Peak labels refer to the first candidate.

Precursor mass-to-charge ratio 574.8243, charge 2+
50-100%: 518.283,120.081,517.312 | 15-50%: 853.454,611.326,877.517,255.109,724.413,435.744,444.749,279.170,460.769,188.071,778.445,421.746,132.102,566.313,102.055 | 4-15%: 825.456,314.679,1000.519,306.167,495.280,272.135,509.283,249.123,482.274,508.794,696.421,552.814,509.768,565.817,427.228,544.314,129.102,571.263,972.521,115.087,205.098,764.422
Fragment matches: {"132.102": "y1 +L", "279.170": "y2 +F", "778.445": "y6", "877.517": "y7 +V", "517.312": "y8 2+ +R", "272.135": "b2 +DR", "314.679": "b5 2+ +VTR", "435.744": "b7 2+ +LE", "509.283": "b8 2+ +F", "508.794": "y8-NH3 2+", "255.109": "b2-NH3", "611.326": "b5-NH3", "306.167": "b5-NH3 2+", "724.413": "b6-NH3", "853.454": "b7-NH3", "427.228": "b7-NH3 2+", "1000.519": "b8-NH3", "565.817": "precursor-H2O 2+", "566.313": "precursor-NH3 2+", "102.055": "imm(E)", "120.081": "imm(F)"}
Candidate: DRVTRLEFL - confident
Modified residues: none | Chemical formula: C51H85N15O15 | Calculated mass: 1147.6350 Da | Precursor error: -0.8 ppm | Share of listed intensity explained: 63% | Backbone bonds with an ion: 6 of 8 | Source protein: WD repeat-containing protein 46 (WDR46, O15213) | Species: Homo sapiens | Observed mass: 1147.634 Da | Order taken from the database: T4-R5, L6-E7

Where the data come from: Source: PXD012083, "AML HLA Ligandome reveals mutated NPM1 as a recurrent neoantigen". Material from Homo sapiens was analysed. The sample: material: peripheral blood mononuclear cells; clinical group: acute myeloid leukemia; extract: HLA-bound peptides (immunoprecipitation). Enzyme field: none; sample not digested. Fragmentation was carried out by HCD.